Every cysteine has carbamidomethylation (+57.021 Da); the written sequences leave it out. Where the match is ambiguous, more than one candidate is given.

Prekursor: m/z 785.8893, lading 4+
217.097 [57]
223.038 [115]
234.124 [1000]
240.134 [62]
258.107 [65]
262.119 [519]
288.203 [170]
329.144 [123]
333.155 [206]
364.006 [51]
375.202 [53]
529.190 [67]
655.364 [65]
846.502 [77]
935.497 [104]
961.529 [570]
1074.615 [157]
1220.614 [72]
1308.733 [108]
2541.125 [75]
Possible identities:
1. NFAQEISGAKPEWDMQSFIDTTVKEIR: very likely, 90%
Modifications: none
Molecular formula: C139H214N36O45S
Bonds covered: 6 of 26
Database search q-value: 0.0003
Organism: Nitrososphaera viennensis
Observed mass: 3139.528 Da
What each peak is: a2 = 234.124, y8 = 961.529, b2 = 262.119, b3 = 333.155, y2 = 288.203, y9 = 1074.615, internal AQE = 329.144, y7 = 846.502, internal QE = 258.107

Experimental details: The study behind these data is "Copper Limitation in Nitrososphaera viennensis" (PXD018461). Sample organism: Nitrososphaera viennensis EN76. Sample conditions: strain: EN76; material: cells; treatment: copper limitation (TETA chelator); time: 13 days; extract: TRIzol protein extract. Enzyme: trypsin. Mass spectrometer: Q Exactive Plus. Fragment peaks have been charge-reduced to 1+ wherever their charge could be determined.